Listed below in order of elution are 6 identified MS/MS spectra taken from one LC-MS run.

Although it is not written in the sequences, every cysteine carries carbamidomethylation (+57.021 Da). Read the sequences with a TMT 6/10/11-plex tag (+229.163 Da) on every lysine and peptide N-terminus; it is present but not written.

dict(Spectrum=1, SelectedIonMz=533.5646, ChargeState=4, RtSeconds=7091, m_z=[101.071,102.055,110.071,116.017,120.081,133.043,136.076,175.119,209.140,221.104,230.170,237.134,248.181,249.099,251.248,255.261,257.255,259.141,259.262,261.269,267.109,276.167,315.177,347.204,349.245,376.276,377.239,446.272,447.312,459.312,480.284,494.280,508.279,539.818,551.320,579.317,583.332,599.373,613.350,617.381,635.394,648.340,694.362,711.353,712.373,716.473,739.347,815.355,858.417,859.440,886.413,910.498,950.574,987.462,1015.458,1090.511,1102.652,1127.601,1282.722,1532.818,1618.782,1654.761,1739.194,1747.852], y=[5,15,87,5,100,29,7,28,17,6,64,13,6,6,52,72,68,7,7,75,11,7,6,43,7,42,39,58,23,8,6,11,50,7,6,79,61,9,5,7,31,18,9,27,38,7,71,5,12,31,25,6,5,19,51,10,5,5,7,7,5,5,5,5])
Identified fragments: 376.276 (y1); 447.312 (y2); 635.394 (y4); 716.473 (b2); 950.574 (b4); 539.818 (b5++); 613.350 (b6++); 1282.722 (b7); 617.381 (y4-H2O); 101.071 (imm(Q)); 102.055 (imm(E)); 120.081 (imm(F)); 230.170 (tag ion)
Assignment: KEFSQFGTITSAK
Estimated confidence: fairly confident, 90%
PTMs: only the fixed ones | Molecular formula: C89[13C]12H162N19[15N]3O27 | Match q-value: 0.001 | Observed mass: 2130.229 Da

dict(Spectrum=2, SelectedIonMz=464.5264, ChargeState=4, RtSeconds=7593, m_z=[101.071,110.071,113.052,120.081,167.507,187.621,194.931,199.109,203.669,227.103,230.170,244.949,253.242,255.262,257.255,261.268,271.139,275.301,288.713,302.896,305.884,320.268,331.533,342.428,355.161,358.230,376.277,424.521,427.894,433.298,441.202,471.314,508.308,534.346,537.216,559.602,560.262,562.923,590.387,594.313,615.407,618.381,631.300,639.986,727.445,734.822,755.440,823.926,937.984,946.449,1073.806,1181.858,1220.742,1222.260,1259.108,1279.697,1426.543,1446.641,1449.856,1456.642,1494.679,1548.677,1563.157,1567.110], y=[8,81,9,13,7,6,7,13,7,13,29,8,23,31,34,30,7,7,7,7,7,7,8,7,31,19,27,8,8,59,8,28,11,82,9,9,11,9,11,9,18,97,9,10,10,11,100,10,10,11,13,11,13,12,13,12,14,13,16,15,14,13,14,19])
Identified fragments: 376.277 (y1); 433.298 (y2); 534.346 (y3); 358.230 (b1); 471.314 (b2); 618.381 (b3); 755.440 (b4); 615.407 (y4-H2O); 590.387 (a3); 727.445 (a4); 199.109 (int PE-CO); 227.103 (int PE); 355.161 (int PEQ); 101.071 (imm(Q)); 110.071 (imm(H)); 120.081 (imm(F)); 230.170 (tag ion)
Assignment: QLFHPEQLVTGK
Estimated confidence: confident, 99%
PTMs: only the fixed ones | Molecular formula: C80[13C]8H141N19[15N]2O22 | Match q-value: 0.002 | Observed mass: 1854.076 Da

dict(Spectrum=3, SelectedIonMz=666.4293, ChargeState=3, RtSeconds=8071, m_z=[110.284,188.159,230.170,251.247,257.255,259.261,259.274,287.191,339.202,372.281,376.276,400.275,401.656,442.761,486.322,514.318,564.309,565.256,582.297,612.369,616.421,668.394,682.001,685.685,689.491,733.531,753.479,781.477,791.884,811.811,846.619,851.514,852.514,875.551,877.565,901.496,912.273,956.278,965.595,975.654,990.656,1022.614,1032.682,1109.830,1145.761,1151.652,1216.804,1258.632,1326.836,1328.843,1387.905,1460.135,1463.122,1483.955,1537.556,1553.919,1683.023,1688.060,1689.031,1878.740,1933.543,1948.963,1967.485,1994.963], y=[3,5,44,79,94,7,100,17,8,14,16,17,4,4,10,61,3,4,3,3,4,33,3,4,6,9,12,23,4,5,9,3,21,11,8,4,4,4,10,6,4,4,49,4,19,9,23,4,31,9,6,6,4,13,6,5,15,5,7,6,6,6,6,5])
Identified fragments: 376.276 (y1); 733.531 (y2); 846.619 (y3); 975.654 (y4); 1032.682 (y5); 1145.761 (y6); 1216.804 (y7); 1483.955 (y10); 287.191 (b1); 400.275 (b2); 514.318 (b3); 668.394 (b5); 781.477 (b6); 852.514 (b7); 965.595 (b8); 1022.614 (b9); 1151.652 (b10); 372.281 (a2); 486.322 (a3); 753.479 (a6); 339.202 (int PGLA); 230.170 (tag ion)
Assignment: GLNPGLAIGEIKK
Estimated confidence: confident, 99%
PTMs: only the fixed ones | Molecular formula: C83[13C]12H164N19[15N]3O23 | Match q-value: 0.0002 | Observed mass: 1996.266 Da

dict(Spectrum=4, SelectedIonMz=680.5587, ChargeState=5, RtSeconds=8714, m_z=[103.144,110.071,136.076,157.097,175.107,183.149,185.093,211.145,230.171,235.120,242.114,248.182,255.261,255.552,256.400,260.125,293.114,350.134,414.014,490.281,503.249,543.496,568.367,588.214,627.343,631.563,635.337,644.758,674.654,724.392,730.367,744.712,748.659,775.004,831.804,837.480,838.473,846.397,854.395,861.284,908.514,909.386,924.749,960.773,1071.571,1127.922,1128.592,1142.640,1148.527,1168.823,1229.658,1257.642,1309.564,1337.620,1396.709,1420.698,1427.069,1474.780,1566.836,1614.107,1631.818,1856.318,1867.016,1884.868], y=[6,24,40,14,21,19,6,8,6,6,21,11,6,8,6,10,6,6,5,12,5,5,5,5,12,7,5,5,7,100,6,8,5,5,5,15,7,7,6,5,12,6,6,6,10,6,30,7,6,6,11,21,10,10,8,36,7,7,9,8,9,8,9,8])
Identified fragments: 490.281 (y4); 627.343 (y5); 724.392 (y6); 837.480 (y7); 908.514 (y8); 1071.571 (y9); 1128.592 (y10); 1257.642 (y11); 1420.698 (y12); 157.097 (int GV); 183.149 (int PI-CO); 211.145 (int PI); 235.120 (int PH); 293.114 (int YE); 350.134 (int YEG); 503.249 (int PIYE); 110.071 (imm(H)); 136.076 (imm(Y)); 230.171 (tag ion)
Assignment: TTGIVLDSGDGVSHTVPIYEGYALPHAIMR
Estimated confidence: fairly confident, 90%
PTMs: only the fixed ones | Molecular formula: C149[13C]4H241N38[15N]O46S | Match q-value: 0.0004 | Observed mass: 3397.757 Da

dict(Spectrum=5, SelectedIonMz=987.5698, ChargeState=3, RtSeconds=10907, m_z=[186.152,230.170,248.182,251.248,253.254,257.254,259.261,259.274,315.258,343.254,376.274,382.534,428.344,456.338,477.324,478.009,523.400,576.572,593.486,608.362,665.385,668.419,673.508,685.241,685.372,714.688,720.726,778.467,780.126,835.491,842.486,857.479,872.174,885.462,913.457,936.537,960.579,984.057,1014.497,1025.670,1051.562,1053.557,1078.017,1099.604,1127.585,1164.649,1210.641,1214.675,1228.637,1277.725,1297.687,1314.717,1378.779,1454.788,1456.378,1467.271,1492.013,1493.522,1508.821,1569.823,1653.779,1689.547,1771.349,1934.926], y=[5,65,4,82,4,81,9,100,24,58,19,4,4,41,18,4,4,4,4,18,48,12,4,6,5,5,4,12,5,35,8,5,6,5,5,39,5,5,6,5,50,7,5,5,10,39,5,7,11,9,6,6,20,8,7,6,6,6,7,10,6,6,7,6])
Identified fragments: 376.274 (y1); 477.324 (y2); 608.362 (y3); 665.385 (y4); 778.467 (y5); 835.491 (y6); 936.537 (y7); 1051.562 (y8); 1164.649 (y9); 1277.725 (y10); 1378.779 (y11); 343.254 (b1); 456.338 (b2); 668.419 (b4); 1025.670 (b5); 842.486 (b11++); 315.258 (a1); 428.344 (a2); 685.372 (int PDKD); 913.457 (int PDKDNN); 230.170 (tag ion)
Assignment: IIPDKDNNTLTIIDTGIGMTK
Estimated confidence: confident, 99%
PTMs: only the fixed ones | Molecular formula: C122[13C]12H229N28[15N]3O40S | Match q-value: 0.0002 | Observed mass: 2959.688 Da

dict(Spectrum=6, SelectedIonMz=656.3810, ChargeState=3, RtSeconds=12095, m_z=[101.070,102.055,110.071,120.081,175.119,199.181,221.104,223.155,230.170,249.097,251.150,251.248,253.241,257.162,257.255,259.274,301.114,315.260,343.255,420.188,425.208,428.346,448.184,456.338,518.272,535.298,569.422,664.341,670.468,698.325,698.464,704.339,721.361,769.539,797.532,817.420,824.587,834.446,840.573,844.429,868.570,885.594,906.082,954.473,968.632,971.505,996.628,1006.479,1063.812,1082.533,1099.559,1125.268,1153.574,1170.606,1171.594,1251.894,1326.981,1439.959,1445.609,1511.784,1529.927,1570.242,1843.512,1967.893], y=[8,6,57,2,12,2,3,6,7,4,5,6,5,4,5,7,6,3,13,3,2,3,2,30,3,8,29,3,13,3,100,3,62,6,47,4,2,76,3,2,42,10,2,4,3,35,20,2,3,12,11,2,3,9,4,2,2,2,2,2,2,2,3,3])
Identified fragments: 175.119 (y1); 535.298 (y4); 664.341 (y5); 721.361 (y6); 834.446 (y7); 971.505 (y8); 1099.559 (y9); 1170.606 (y10); 1511.784 (y13); 343.255 (b1); 456.338 (b2); 569.422 (b3); 698.464 (b4); 797.532 (b5); 868.570 (b6); 996.628 (b7); 257.162 (y2-NH3); 518.272 (y4-NH3); 704.339 (y6-NH3); 817.420 (y7-NH3); 954.473 (y8-NH3); 1082.533 (y9-NH3); 1153.574 (y10-NH3); 315.260 (a1); 428.346 (a2); 670.468 (a4); 769.539 (a5); 840.573 (a6); 968.632 (a7); 223.155 (int HL-CO); 251.150 (int HL); 301.114 (int GEN); 448.184 (int GENF); 101.070 (imm(Q)); 102.055 (imm(E)); 110.071 (imm(H)); 120.081 (imm(F)); 230.170 (tag ion)
Assignment: LILEVAQHLGENFVR
Estimated confidence: confident, 99%
PTMs: only the fixed ones | Molecular formula: C87[13C]4H148N23[15N]O24 | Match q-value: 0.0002 | Observed mass: 1966.121 Da

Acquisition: Origin (species): Mytilus galloprovincialis. Recorded for this sample: run type: fraction series; material: gills; mixed conditions: control, solvent control (acetone) and TDCPP 10 µg/L at 7 and 28 days; extract: high pH reversed-phase peptide fraction; fraction: fraction 7. Enzyme used for proteolysis: trypsin. Measured on LTQ Orbitrap Elite.